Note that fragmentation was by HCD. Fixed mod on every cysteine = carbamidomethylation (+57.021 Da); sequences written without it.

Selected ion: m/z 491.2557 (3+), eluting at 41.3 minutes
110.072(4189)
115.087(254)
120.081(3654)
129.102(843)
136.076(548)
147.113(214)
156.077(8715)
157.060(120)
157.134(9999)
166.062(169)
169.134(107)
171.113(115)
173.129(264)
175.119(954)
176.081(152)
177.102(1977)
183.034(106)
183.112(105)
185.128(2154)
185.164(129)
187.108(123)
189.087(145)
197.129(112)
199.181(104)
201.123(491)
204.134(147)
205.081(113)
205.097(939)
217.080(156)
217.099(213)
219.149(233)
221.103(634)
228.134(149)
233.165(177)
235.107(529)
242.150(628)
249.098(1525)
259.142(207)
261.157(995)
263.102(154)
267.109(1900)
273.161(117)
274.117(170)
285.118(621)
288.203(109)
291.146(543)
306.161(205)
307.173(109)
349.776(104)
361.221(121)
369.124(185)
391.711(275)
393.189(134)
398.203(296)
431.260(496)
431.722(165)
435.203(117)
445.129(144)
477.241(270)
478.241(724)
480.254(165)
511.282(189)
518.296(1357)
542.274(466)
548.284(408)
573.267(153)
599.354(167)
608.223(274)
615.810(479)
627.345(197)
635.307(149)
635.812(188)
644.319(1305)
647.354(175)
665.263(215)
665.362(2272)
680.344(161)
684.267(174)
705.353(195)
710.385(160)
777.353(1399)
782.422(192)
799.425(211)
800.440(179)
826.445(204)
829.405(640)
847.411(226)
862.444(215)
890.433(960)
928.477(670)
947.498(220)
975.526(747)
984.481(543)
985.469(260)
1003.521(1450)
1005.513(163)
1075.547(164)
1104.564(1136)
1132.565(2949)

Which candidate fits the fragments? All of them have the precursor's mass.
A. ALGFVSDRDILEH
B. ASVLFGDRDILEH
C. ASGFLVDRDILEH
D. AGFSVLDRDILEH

Candidate A.

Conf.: firm, 99%
Peak assignments:
ion	m/z
y1 +H	156.08
y2 +E	285.12
y3 +L	398.20
y4 +I	511.28
y6 +RD	782.42
y6++	391.71
y8 +SD	984.48
y9++ +V	542.27
y10++ +F	615.81
y11++ +G	644.32
b2 +AL	185.13
b3 +G	242.15
y2-H2O	267.11
y11-NH3++	635.81
a2	157.13
internal-LG	171.11
internal-GF-CO	177.10
internal-VS	187.11
internal-GF	205.10
H immonium	110.07
F immonium	120.08
Likely co-fragmented peptide: GGGFFSGLGGK, charge 2, m/z 492.25; its peaks: y1 147.11, y2 204.13, y3 261.16, y5 431.26, y6 518.30, y7 665.36